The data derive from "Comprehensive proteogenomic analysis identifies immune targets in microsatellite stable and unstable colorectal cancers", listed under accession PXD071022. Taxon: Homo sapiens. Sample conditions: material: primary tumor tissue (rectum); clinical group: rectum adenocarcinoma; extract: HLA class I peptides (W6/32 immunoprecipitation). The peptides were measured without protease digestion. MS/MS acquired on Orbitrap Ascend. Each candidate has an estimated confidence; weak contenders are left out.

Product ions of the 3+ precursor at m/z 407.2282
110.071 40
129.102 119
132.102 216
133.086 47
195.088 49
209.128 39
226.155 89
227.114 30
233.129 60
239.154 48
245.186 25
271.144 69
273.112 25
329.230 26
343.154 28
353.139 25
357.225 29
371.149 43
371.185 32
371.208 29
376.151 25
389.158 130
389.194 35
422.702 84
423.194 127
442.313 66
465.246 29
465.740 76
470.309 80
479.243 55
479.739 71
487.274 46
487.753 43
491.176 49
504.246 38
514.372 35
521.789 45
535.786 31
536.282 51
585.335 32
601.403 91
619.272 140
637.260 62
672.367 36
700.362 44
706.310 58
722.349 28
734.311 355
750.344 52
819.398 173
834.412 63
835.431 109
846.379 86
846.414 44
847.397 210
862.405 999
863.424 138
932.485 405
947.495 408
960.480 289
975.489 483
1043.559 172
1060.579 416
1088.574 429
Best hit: KPYDDSRLLL
How sure: secure
Other possibilities: none found
PTMs: none | Calculated monoisotopic mass: 1218.6608 Da | Error: +1.6 ppm | Share of listed intensity explained: 60% | Protein: E3 ubiquitin-protein ligase RNF213 (RNF213, Q63HN8) | Species: Homo sapiens | Precursor neutral mass: 1218.663 Da
Annotated peaks: y1 = 132.102 | y2 = 245.186 | y4 = 514.372 | y5 = 601.403 | b2 = 226.155 | b4 = 504.246 | b5 = 619.272 | b6 = 706.310 | b7 = 862.405 | b8 = 975.489 | b9 = 1088.574 | b2-NH3 = 209.128 | b3-H2O = 371.208 | b7-H2O^2 = 422.702 | b7-NH3^2 = 423.194 | b8-H2O^2 = 479.243 | b8-NH3^2 = 479.739 | b9-H2O^2 = 535.786 | b9-NH3^2 = 536.282 | a7 = 834.412 | a8 = 947.495 | a9 = 1060.579 | int. SRL = 357.225 | int. PYD = 376.151 | int. SRLL = 470.309 | int. PYDD = 491.176 | int. PYDDSR = 734.311